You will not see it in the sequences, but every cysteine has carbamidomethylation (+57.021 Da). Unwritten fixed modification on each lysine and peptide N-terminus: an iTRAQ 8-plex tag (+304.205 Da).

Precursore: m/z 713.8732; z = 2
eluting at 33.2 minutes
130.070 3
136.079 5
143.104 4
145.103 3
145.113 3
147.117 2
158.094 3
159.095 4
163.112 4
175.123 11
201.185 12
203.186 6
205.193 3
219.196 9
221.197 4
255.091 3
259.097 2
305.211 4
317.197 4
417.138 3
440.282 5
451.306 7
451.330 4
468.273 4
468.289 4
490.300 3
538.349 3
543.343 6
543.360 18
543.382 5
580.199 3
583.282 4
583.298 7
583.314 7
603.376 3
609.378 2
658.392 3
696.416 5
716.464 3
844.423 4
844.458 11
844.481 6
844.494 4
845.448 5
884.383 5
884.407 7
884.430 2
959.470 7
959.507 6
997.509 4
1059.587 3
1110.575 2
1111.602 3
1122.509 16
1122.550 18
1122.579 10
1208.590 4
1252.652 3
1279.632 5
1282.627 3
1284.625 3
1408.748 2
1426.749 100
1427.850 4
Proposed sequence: YDWDLLAAR (secure)
Molecular formula: C59[13C]7H99N16[15N]O18
Theoretical neutral mass: 1425.7559 Da
Precursor error: -16.9 ppm
Share of listed intensity explained: 19%
Backbone bonds with an ion: 7 of 8
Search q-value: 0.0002
Precursor neutral mass: 1425.732 Da
Explained peaks: 317.197 [y3+], 543.360 [y5+], 658.392 [y6+], 844.458 [y7+], 959.507 [y8+], 468.273 [b1+], 583.298 [b2+], 884.407 [b4+], 997.509 [b5+], 1110.575 [b6+], 1252.652 [b8+], 158.094 [y1-NH3+], 440.282 [a1+], 305.211 [whole tag]

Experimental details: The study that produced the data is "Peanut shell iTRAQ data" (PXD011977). Sample organism: Arachis hypogaea. Experimental condition: run type: fraction series; material: shell; extract: high-pH reversed-phase peptide fraction; itraq channels: mixed treatment conditions. The protease here was trypsin. MS/MS acquired on TripleTOF 5600.